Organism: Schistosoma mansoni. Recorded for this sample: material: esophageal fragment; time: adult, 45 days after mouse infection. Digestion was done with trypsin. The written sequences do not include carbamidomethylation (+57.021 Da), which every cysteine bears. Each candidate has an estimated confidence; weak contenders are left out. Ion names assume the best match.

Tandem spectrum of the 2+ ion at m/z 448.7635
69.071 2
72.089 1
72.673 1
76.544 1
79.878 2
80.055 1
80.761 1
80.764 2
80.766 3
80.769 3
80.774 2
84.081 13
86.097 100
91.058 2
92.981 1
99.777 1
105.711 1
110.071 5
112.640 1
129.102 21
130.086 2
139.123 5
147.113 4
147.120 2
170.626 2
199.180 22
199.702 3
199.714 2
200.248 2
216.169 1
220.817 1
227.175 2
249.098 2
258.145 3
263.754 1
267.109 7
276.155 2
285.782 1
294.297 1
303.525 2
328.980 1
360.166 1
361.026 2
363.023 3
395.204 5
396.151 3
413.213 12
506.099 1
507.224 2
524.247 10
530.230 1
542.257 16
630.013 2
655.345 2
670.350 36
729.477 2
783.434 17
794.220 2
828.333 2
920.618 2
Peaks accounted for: 147.113 [y1], 276.155 [y2], 413.213 [y3], 542.257 [y4], 670.350 [y5], 783.434 [y6], 227.175 [b2], 129.102 [y1-H2O], 130.086 [y1-NH3], 258.145 [y2-H2O], 395.204 [y3-H2O], 524.247 [y4-H2O], 199.180 [a2], 249.098 [int EH-H2O], 267.109 [int EH], 396.151 [int EHE], 84.081 [immonium K-NH3], 86.097 [immonium L/I], 110.071 [immonium H]
Potential peptides:
  ILKEHEK (confidence 85%)
  IIKEHEK (confidence 15%)
Calculated mass: 895.5127 Da
Matched intensity: 80%
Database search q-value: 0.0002
Measured neutral mass: 895.512 Da
Order not shown by the fragments: none